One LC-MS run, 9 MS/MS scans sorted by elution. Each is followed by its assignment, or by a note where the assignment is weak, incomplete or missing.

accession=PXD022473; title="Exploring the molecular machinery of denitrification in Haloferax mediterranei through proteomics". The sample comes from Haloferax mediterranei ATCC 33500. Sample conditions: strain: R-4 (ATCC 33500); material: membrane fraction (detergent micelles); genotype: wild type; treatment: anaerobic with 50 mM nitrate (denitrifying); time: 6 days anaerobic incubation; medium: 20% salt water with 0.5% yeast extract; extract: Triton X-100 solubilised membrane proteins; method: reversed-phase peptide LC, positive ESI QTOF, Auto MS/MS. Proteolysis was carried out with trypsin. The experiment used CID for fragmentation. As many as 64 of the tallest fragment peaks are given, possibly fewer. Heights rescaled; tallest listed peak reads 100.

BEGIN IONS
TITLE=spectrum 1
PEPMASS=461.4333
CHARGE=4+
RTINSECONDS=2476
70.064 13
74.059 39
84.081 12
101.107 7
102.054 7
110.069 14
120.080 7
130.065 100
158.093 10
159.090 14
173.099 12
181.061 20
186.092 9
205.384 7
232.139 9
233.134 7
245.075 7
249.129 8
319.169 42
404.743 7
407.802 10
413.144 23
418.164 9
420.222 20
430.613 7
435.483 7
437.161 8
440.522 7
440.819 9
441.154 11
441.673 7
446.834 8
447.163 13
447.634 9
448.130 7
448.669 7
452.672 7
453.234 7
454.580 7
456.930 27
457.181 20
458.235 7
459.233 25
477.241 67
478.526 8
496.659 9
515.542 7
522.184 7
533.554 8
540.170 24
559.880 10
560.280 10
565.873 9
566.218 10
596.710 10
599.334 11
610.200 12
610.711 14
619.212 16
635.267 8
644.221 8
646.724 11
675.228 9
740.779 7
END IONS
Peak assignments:
immonium P	70.064
immonium T	74.059
immonium E	102.054
immonium H	110.069
immonium F	120.080
y1-NH3	158.093
immonium W	159.090
y2	232.139
b2	245.075
y3	319.169
y4	420.222
b7 2+	447.634
precursor-H2O 4+	456.930
precursor-NH3 4+	457.181
y5-H2O	459.233
y5	477.241
y14 3+	533.554
b9 2+	540.170
y6-H2O	560.280
b11-NH3 2+	675.228
Top hit: DEFHDPDGQWTGTSGR + a calcium ion in place of two protons (+37.947 Da) (site open)
Reliability: tentative
Alternative assignments: n/a

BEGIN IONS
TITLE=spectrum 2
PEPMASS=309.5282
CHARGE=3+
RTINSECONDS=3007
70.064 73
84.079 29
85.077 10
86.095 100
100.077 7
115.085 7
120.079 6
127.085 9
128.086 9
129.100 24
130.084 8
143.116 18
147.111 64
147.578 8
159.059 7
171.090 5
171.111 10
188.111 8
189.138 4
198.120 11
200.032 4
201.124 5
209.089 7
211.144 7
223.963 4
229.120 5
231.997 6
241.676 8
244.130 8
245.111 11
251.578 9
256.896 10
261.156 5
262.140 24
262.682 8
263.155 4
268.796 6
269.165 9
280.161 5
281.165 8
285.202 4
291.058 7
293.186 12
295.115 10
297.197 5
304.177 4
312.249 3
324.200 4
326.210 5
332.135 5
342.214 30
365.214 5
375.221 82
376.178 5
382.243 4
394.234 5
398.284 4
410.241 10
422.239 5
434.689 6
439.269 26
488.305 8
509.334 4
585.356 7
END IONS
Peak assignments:
immonium P	70.064
immonium K-NH3	84.079
immonium L/I	86.095
y1-H2O	129.100
y1-NH3	130.084
a2	143.116
y1	147.111
b2	171.111
y3 2+	188.111
internal-PL	211.144
y2-H2O	244.130
y2-NH3	245.111
y2	262.140
y5 2+	293.186
b3-H2O	324.200
b3	342.214
y3	375.221
internal-LK(carb)P	382.243
b4-NH3	422.239
b4	439.269
y4	488.305
y5	585.356
Top hit: GLK(carb)PLLDK
Reliability: good
Alternative assignments: (carb)-GLKPLLDK, speculative
Modifications: carbamylation on K3; Elemental formula: C42H75N11O12; Bonds covered: 6 of 7; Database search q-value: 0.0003; Protein match: Cytochrome B (norB, I3R6L7)

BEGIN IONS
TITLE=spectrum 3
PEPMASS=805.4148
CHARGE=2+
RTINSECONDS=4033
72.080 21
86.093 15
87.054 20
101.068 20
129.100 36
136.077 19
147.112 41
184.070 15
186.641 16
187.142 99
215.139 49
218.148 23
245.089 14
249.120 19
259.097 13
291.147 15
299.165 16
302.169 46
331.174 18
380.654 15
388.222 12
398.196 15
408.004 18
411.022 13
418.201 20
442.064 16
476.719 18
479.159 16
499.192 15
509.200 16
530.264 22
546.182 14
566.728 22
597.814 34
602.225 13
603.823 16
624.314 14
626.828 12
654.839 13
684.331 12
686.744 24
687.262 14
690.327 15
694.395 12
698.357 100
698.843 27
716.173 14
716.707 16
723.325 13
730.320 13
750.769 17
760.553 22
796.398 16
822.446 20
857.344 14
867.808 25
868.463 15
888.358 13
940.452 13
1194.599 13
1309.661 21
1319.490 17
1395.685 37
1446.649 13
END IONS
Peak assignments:
immonium V	72.080
immonium L/I	86.093
immonium N	87.054
immonium Y	136.077
y1	147.112
a2	187.142
b2	215.139
b3	302.169
b5-H2O	398.196
y10 2+	597.814
y12 2+	654.839
y13 2+	698.357
precursor-H2O 2+	796.398
y7	822.446
y10	1194.599
y13	1395.685
Top hit: TISGGPFQEGYNVIK
Reliability: speculative
Alternative assignments: n/a

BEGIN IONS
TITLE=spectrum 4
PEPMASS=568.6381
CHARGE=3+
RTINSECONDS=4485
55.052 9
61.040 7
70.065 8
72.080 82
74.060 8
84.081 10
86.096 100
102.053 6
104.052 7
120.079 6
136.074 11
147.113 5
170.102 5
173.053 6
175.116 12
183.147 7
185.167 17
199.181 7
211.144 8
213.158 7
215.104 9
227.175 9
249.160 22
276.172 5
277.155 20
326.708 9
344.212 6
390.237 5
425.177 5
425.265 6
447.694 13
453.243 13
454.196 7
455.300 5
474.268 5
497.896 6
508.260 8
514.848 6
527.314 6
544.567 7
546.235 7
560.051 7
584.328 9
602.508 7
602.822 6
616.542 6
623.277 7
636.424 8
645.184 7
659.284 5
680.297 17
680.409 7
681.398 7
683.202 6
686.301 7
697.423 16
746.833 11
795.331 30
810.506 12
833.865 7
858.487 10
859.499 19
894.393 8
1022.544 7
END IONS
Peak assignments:
immonium V	72.080
immonium L/I	86.096
immonium E	102.053
immonium F	120.079
internal-DG	173.053
y1	175.116
a2	199.181
internal-LV	213.158
internal-VD	215.104
b2	227.175
y8 2+	447.694
b8 2+	455.300
y4	508.260
b4	527.314
y5	623.277
y6	680.297
b6-NH3	680.409
b6	697.423
y7	795.331
b7	810.506
y8	894.393
Top hit: LIEK(carb)GILVDGDEGFR
Reliability: fair
Alternative assignments: (carb)-LIEKGILVDGDEGFR, speculative
Protein match: DUF106 domain-containing protein (HFX_2509, I3R7I1)

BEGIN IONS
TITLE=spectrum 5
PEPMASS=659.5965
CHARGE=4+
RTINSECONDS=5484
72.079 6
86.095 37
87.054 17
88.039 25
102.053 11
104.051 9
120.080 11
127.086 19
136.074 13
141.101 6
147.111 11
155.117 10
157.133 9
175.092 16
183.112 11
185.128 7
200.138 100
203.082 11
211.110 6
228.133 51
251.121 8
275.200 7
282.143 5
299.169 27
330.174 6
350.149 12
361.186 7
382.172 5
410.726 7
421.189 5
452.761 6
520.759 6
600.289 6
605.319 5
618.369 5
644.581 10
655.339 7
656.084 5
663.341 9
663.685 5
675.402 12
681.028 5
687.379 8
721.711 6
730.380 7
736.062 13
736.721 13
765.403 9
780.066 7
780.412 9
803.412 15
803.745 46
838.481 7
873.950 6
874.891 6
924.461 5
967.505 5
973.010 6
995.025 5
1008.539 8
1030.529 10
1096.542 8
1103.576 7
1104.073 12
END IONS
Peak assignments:
immonium V	72.079
immonium L/I	86.095
a1	87.054
immonium M	104.051
immonium F	120.080
immonium Y	136.074
y1	147.111
internal-LA-CO	157.133
internal-LA	185.128
a2	200.138
internal-AM	203.082
b2-NH3	211.110
b2	228.133
b3-NH3	282.143
b3	299.169
internal-SK(carb)A	330.174
internal-AMF	350.149
internal-FAAA	361.186
y7-H2O 2+	410.726
internal-AMFA	421.189
y10 2+	605.319
precursor-NH3 4+	655.339
y18 3+	663.341
y6	675.402
y22 3+	803.412
y15 2+	873.950
y8	967.505
y9	1096.542
y20 2+	1103.576
y20 2+ 13C	1104.073
Top hit: NLAMFAAAVHSK(carb)AAIEEYGTELKK
Reliability: speculative
Alternative assignments: n/a

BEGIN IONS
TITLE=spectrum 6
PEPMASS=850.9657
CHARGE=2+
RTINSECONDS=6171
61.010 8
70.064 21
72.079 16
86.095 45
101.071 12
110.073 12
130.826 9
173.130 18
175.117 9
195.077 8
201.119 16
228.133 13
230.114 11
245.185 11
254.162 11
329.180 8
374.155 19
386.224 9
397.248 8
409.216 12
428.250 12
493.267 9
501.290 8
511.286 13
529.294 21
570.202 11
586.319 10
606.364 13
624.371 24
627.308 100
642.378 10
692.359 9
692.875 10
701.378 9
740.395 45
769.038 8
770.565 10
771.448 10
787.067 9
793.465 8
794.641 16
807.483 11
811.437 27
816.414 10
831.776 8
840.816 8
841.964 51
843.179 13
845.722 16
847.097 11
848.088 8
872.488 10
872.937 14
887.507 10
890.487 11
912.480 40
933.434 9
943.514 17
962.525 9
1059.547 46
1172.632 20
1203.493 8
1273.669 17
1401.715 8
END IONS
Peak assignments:
immonium P	70.064
immonium V	72.079
immonium L/I	86.095
immonium Q	101.071
a2	173.130
b2	201.119
internal-VQ	228.133
internal-QT	230.114
internal-PR	254.162
internal-VQT	329.180
y3	374.155
b4	428.250
b5-H2O	511.286
b5	529.294
b6-H2O	624.371
y5	627.308
b6	642.378
y12-H2O 2+	692.359
y12 2+	701.378
y6	740.395
b7-H2O	771.448
y7	811.437
precursor-H2O 2+	841.964
b8-H2O	872.488
b8	890.487
y8	912.480
b9-H2O	943.514
y9	1059.547
y10	1172.632
y11	1273.669
y12	1401.715
Top hit: SIVQTLFTALPRPEE
Reliability: firm
Alternative assignments: n/a
Modifications: none; Elemental formula: C77H125N19O24; Bonds covered: 10 of 14; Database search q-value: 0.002; Protein match: Cytochrome B (petA, I3R7V4)

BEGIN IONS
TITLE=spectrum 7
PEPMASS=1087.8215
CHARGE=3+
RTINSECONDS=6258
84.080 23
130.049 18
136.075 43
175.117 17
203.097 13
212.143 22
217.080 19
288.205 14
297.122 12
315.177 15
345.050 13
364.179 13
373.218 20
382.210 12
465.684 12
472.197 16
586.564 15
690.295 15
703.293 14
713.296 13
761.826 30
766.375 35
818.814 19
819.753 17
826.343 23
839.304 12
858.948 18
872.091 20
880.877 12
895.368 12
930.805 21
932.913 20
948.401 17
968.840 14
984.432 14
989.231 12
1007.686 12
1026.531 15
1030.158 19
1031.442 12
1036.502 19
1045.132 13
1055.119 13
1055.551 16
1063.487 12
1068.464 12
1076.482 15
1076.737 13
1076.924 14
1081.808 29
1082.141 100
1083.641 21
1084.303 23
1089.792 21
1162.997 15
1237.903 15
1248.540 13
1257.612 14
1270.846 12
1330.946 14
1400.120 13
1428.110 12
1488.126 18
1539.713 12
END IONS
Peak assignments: nothing assigned
Top hit: no peptide assigned

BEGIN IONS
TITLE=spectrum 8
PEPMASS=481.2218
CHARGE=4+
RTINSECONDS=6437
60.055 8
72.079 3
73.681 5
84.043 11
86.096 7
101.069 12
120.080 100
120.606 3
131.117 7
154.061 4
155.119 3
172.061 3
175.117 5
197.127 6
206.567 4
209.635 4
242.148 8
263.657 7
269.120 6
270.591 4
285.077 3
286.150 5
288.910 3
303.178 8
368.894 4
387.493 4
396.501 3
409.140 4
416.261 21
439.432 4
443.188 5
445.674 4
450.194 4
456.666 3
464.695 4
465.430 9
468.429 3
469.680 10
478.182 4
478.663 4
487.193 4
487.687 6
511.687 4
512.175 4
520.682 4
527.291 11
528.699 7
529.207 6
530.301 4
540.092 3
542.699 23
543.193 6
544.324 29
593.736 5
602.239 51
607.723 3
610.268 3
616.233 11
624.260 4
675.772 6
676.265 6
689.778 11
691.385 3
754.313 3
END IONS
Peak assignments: nothing assigned
Top hit: unknown

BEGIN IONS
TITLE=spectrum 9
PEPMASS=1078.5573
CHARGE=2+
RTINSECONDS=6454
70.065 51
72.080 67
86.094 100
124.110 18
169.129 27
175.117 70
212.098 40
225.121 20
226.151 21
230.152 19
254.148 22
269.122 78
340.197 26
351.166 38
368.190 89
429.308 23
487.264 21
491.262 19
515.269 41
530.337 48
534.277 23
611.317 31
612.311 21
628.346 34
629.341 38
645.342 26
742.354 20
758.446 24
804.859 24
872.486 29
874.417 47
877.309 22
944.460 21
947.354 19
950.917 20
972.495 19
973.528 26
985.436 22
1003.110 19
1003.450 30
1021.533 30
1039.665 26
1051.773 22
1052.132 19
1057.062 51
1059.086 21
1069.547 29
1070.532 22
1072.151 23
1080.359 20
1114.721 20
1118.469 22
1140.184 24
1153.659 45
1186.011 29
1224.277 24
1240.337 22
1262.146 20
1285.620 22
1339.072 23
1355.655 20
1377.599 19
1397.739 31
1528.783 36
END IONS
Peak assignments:
immonium P	70.065
immonium V	72.080
immonium L/I	86.094
y1	175.117
b2	212.098
internal-PGV	254.148
b3	269.122
a4	340.197
b4-NH3	351.166
b4	368.190
internal-VFLM	491.262
y4	530.337
b6-NH3	611.317
b6	628.346
internal-PGVFLM	645.342
b7-NH3	742.354
y6	758.446
y7	872.486
b8	874.417
b9-H2O	985.436
b9	1003.450
y18 2+	1021.533
precursor-H2O 2+	1069.547
y10	1153.659
y12	1397.739
y13	1528.783
Top hit: NPGVFLMDEPLANLDAK(carb)LR
Reliability: good
Alternative assignments: n/a
Modifications: carbamylation on K17; Elemental formula: C95H154N26O29S; Bonds covered: 12 of 18; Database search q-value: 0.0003; Protein match: ABC-type D-xylose/L-arabinose transporter (malK, I3R823)